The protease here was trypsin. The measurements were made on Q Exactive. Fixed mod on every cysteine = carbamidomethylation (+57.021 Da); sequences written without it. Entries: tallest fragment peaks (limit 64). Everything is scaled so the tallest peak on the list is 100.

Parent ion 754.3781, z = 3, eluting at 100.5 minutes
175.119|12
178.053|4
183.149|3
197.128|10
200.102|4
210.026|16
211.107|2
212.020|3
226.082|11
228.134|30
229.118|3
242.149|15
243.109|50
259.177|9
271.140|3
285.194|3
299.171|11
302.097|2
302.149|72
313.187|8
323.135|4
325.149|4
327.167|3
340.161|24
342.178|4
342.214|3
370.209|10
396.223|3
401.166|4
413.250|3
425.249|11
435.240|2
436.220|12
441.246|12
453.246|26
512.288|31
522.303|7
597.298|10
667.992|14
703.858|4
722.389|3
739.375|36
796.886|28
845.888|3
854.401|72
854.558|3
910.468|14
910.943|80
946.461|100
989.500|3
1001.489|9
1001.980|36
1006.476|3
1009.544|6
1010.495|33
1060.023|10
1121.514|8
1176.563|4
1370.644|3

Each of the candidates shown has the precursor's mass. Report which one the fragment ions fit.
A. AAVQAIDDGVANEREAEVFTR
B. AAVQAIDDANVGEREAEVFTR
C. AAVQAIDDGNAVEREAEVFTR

B.

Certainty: 99%
Assigned peaks:
ion	m/z
y_17++	946.461
y_16++	910.943
y_15++	854.401
y_18-NH3++	1001.980
y_13++	739.375
y_18++	1010.495
int. VQ	228.134
y_14++	796.886
b_3	242.149
b_5	441.246
y_1	175.119
int. AVQ	299.171
y_19++	1060.023
y_10++	597.298
b_4	370.209
y_18-H2O++	1001.489
int. QAI	313.187
y_4	522.303
int. QA	200.102
y_12++	703.858
int. ANVG	342.178
y_10-NH3	1176.563
y_6	722.389
y_15-NH3++	845.888
a_4	342.214
int. NVG	271.140
int. ID	229.118
a_5	413.250
int. DDA	302.097